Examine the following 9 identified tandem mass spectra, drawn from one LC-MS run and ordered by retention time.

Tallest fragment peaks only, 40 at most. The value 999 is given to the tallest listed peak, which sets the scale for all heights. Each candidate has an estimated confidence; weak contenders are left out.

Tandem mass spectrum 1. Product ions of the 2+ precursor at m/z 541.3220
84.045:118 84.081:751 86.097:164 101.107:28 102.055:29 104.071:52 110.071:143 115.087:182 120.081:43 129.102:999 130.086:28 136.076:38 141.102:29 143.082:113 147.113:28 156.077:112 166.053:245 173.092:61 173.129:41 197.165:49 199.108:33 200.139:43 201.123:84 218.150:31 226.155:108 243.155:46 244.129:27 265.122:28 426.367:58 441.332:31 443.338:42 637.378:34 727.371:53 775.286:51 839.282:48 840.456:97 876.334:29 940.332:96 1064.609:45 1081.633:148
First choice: KIISKIENH - 90%
Mods: none
Chemical formula: C48H84N14O14
Explained intensity: 37%
Cleavages seen: 3 of 8
Ion assignments:
| m/z | ion |
|---|---|
| 84.081 | imm(K-17) |
| 86.097 | imm(L/I) |
| 1081.633 | p |
| 110.071 | imm(H) |
| 84.045 | imm(E-18) |
| 156.077 | y1 |
| 840.456 | y7 |
| 727.371 | y6 |
| 102.055 | imm(E) |
| 101.107 | a1 |

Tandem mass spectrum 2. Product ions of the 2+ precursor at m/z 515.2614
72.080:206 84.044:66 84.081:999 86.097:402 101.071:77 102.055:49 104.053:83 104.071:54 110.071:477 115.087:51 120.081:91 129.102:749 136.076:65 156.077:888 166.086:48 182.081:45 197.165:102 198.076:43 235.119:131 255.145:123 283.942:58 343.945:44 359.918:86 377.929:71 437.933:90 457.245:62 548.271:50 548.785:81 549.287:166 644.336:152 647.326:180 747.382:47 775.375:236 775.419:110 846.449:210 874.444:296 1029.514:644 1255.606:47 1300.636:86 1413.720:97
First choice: RASETVMVH - 90%
Mods: none
Chemical formula: C42H72N14O14S
Explained intensity: 46%
Cleavages seen: 3 of 8
Protein's organism: Homo sapiens
Ion assignments:
| m/z | ion |
|---|---|
| 156.077 | y1 |
| 1029.514 | p |
| 110.071 | imm(H) |
| 874.444 | b8 |
| 775.375 | b7 |
| 846.449 | a8 |
| 72.080 | imm(V) |
| 644.336 | b6 |
| 255.145 | y2 |
| 104.053 | imm(M) |
| 84.044 | imm(E-18) |
| 102.055 | imm(E) |
| 747.382 | a7 |

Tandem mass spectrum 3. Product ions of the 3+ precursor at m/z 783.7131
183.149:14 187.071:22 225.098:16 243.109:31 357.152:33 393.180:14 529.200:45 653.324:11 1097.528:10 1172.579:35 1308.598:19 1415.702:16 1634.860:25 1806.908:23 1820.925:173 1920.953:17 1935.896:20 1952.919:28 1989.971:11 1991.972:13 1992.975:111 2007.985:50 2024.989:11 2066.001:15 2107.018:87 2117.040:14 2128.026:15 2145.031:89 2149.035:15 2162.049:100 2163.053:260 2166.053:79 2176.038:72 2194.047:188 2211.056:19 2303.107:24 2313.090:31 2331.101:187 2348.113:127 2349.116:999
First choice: GEPLSYTRFSLARQVDGDNSH - 90%
Mods: none
Chemical formula: C100H153N31O35
Explained intensity: 75%
Cleavages seen: 7 of 20
Protein's organism: Homo sapiens
Ion assignments:
| m/z | ion |
|---|---|
| 2349.116 | p |
| 2163.053 | y19 |
| 2194.047 | b20 |
| 1820.925 | b16 |
| 1992.975 | b18 |
| 2145.031 | y19-18 |
| 2107.018 | b19 |
| 2166.053 | a20 |
| 2176.038 | b20-18 |
| 529.200 | y5 |
| 357.152 | y3 |
| 243.109 | y2 |
| 1952.919 | y17 |
| 187.071 | b2 |
| 1935.896 | y17-17 |
| 225.098 | y2-18 |
| 2066.001 | y18 |
| 653.324 | b12-17^2+ |
| 1097.528 | b20^2+ |

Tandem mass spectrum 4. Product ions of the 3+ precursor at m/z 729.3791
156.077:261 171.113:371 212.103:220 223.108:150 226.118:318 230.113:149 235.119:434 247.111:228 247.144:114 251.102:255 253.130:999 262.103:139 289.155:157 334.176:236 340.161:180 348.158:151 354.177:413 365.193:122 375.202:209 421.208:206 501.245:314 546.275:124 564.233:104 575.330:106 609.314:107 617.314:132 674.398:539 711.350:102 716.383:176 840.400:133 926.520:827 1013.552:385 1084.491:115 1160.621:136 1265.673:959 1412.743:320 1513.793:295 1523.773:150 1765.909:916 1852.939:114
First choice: VAYSPQQFPNQPLVQHVPH - 99%
Mods: none
Chemical formula: C101H148N28O27
Explained intensity: 77%
Cleavages seen: 10 of 18
Protein's organism: Homo sapiens
Ion assignments:
| m/z | ion |
|---|---|
| 253.130 | y2 |
| 1265.673 | y11 |
| 1765.909 | y15 |
| 926.520 | y8 |
| 674.398 | internal PLVQHV |
| 235.119 | y2-18 |
| 354.177 | internal PQQ |
| 171.113 | b2 |
| 1412.743 | y12 |
| 226.118 | internal PQ |
| 501.245 | internal PQQF |
| 156.077 | y1 |
| 251.102 | internal YS |
| 334.176 | b3 |
| 212.103 | internal PN |
| 421.208 | b4 |
| 340.161 | internal PNQ |
| 716.383 | y6 |
| 223.108 | internal YS-28 |
| 1523.773 | y13-17 |
| 617.314 | y5 |
| 365.193 | internal VQH |
| 1852.939 | y16 |
| 575.330 | internal PLVQH |

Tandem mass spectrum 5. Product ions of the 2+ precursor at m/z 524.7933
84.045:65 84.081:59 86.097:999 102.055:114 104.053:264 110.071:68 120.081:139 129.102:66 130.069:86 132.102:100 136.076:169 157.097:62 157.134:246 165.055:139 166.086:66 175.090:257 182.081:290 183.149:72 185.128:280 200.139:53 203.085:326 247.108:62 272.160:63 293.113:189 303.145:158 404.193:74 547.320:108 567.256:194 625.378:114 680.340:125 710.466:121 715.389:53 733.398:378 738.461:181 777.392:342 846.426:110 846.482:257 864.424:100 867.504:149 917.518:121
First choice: NIRLAGLEY - 90%
Mods: none
Chemical formula: C47H77N13O14
Explained intensity: 38%
Cleavages seen: 3 of 8
Protein's organism: Homo sapiens
Ion assignments:
| m/z | ion |
|---|---|
| 86.097 | imm(L/I) |
| 182.081 | y1 |
| 293.113 | y2-18 |
| 738.461 | b7 |
| 136.076 | imm(Y) |
| 867.504 | b8 |
| 710.466 | a7 |
| 917.518 | y8-17 |
| 102.055 | imm(E) |
| 625.378 | b6 |
| 84.045 | imm(E-18) |
| 200.139 | a2 |
Likely also present: LASPIYTHF (2+, m/z 524.78): y1 166.086, b2 185.128, b3 272.160, y2 303.145, y3 404.193, y4 567.256, y5 680.340, y6 777.392, y7 864.424

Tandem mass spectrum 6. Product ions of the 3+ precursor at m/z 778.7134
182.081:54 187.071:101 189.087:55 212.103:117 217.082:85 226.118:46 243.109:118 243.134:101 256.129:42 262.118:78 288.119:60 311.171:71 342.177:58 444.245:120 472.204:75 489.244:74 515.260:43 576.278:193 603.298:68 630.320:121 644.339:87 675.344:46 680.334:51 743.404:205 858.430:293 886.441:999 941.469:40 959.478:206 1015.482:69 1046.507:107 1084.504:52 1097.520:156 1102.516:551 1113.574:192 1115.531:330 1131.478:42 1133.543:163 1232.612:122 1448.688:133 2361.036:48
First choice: ASRDSLLDTSSVSEPNVSFVSH - 99%
Mods: none
Chemical formula: C98H156N28O38
Explained intensity: 77%
Cleavages seen: 14 of 21
Protein's organism: Homo sapiens
Ion assignments:
| m/z | ion |
|---|---|
| 886.441 | y8 |
| 1102.516 | y10 |
| 1115.531 | b11-18 |
| 858.430 | b8 |
| 959.478 | b9 |
| 743.404 | b7 |
| 576.278 | y5 |
| 1133.543 | b11 |
| 1448.688 | b14 |
| 1232.612 | b12 |
| 630.320 | b6 |
| 243.109 | y2 |
| 212.103 | internal PN |
| 1046.507 | b10 |
| 644.339 | internal PNVSFV |
| 217.082 | internal DT |
| 489.244 | y4 |
| 311.171 | internal PNV |
| 1015.482 | y9 |
| 342.177 | y3 |
| 189.087 | internal TS |
| 1084.504 | y10-18 |
| 675.344 | y6 |
| 941.469 | b9-18 |

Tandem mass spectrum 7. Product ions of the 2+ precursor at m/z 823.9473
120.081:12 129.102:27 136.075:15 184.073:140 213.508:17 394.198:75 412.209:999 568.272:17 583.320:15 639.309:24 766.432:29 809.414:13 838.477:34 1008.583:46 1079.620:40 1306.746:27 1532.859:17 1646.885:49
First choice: DPQGGLAGIAAIKAHLD - 90%
Mods: none
Chemical formula: C72H119N21O23
Explained intensity: 18%
Cleavages seen: 6 of 16
Protein's organism: Homo sapiens
Ion assignments:
| m/z | ion |
|---|---|
| 1646.885 | p |
| 1008.583 | y10 |
| 1079.620 | y11 |
| 838.477 | y8 |
| 766.432 | y16^2+ |
| 1306.746 | y14 |
| 639.309 | b7 |
| 568.272 | b6 |
| 583.320 | y5 |
| 809.414 | b9 |

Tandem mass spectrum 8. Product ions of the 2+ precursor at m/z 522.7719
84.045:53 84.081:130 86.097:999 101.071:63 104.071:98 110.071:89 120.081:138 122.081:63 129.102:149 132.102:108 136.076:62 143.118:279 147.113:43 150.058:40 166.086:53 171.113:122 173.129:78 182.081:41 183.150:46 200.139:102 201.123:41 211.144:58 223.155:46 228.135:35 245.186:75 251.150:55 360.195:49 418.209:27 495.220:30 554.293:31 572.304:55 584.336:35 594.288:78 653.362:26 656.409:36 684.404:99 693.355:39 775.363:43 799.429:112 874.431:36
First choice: GIVDELHVY - 99%
Mods: none
Chemical formula: C48H73N11O15
Explained intensity: 50%
Cleavages seen: 4 of 8
Protein's organism: Homo sapiens
Ion assignments:
| m/z | ion |
|---|---|
| 86.097 | imm(L/I) |
| 143.118 | a2 |
| 171.113 | b2 |
| 110.071 | imm(H) |
| 136.076 | imm(Y) |
| 251.150 | internal LH |
| 84.045 | imm(E-18) |
| 223.155 | internal LH-28 |
| 775.363 | y6 |
| 182.081 | y1 |
| 874.431 | y7 |
| 495.220 | internal DELH |
| 418.209 | y3 |

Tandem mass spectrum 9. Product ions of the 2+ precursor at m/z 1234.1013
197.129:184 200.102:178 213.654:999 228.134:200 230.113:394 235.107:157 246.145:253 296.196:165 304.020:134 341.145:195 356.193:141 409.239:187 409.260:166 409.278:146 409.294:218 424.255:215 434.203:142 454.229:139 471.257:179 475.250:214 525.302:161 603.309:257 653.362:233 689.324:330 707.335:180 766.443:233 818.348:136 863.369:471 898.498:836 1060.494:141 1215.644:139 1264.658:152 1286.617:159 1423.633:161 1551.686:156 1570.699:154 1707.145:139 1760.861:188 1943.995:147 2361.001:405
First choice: YAAQATTPMAGSYGAQPVVQTQLN - 90%
Mods: none
Chemical formula: C107H167N29O36S
Explained intensity: 44%
Cleavages seen: 7 of 23
Protein's organism: Homo sapiens
Ion assignments:
| m/z | ion |
|---|---|
| 898.498 | y8 |
| 689.324 | b7-18 |
| 603.309 | y5 |
| 246.145 | y2 |
| 653.362 | internal PVVQTQ |
| 424.255 | internal QPVV |
| 475.250 | y4 |
| 228.134 | y2-18 |
| 1760.861 | y17 |
| 707.335 | b7 |
| 471.257 | internal QTQL |
| 296.196 | internal PVV |
| 525.302 | internal PVVQT |
| 1423.633 | b15-18 |
| 235.107 | b2 |
| 1551.686 | b16-18 |
| 434.203 | b4 |
| 356.193 | y3-18 |

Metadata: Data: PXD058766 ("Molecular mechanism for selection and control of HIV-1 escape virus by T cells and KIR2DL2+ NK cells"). The study's record names Homo sapiens and Human immunodeficiency virus 1. The study examines how HLA-C*12:02-restricted CD8+ T cells select an HIV-1 Pol escape mutant (PolV472A) and how KIR2DL2+ NK cells recognise cells infected with it. HLA class I immunopeptidomes were profiled from CD4.221-C*12:02 cells infected with wild-type NL4-3 or the PolV472A mutant virus, each sample split into odd and even HPLC fraction pools. HLA class I-peptide complexes immunoprecipitated with W6/32 from infected cells, acid-eluted, RP-HPLC pre-fractionated into odd/even pools; nanoLC C18 60 min gradient, Q Exactive HF-X DDA, HCD. Sample details: strain: CD4.221-C*12:02; material: B lymphoblastoid cells; treatment: HIV-1 NL4-3 PolV472A infection; genotype: virus Pol V472A mutant; time: 3 days post infection; extract: HLA class I peptides (W6/32 immunoprecipitation); fraction: odd fraction pool. A protease was not used on the sample before the peptides were measured.